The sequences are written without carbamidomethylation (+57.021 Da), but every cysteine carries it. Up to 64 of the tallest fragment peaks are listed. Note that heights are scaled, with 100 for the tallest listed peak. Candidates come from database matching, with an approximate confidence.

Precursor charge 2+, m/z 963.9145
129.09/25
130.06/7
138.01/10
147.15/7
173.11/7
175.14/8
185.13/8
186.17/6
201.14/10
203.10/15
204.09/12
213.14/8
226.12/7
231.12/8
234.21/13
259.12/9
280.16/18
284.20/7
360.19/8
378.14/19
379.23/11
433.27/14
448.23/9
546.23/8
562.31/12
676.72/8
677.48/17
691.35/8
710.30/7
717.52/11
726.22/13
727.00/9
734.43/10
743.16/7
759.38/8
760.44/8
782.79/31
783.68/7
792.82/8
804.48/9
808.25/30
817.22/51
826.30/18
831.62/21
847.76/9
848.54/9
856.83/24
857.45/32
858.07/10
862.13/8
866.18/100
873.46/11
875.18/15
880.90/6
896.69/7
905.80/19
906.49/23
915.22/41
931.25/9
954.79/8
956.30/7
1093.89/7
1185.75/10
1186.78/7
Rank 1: S[Phospho]PLVS[Phospho]PSKS[Phospho]LEEGTKK (fair); alternatively S[Phospho]PLVS[Phospho]PS[Phospho]KSLEEGTKK (speculative)
The peaks do not settle the modification site.
From protein: Beta-adducin (ADD2, P35612); Location: 613-628; Organism: Homo sapiens; Neutral mass: 1925.814 Da
Peak identities, taking the likeliest candidate: y1-H2O (129.09); y1 (147.15); b3-H3PO4 (280.16); b3-H2O (360.19); b3 (378.14); y4 (433.27); b5-H3PO4 (546.23); y5 (562.31); y12-H3PO4(2+) (676.72); y6 (691.35); y14-H3PO4(2+) (782.79); y7 (804.48); y8-H3PO4 (873.46); precursor-H3PO4(2+) (915.22); b8 (956.30); y11-H3PO4 (1185.75); y11-H3PO4 iso1 (1186.78)

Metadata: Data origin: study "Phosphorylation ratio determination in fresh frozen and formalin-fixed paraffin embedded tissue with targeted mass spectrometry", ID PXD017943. The biological material was derived from Homo sapiens. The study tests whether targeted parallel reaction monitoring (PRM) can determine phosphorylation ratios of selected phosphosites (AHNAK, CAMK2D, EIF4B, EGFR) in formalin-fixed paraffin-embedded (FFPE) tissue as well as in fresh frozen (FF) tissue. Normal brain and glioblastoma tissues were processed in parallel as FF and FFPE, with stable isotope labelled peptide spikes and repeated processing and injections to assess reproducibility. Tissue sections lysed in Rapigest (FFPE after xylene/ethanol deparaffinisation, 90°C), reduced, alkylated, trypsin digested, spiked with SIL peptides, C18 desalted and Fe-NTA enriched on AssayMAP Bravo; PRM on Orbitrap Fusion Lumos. The data come from Orbitrap Fusion Lumos. Fragment masses are of low resolution, good to about 0.5 m/z.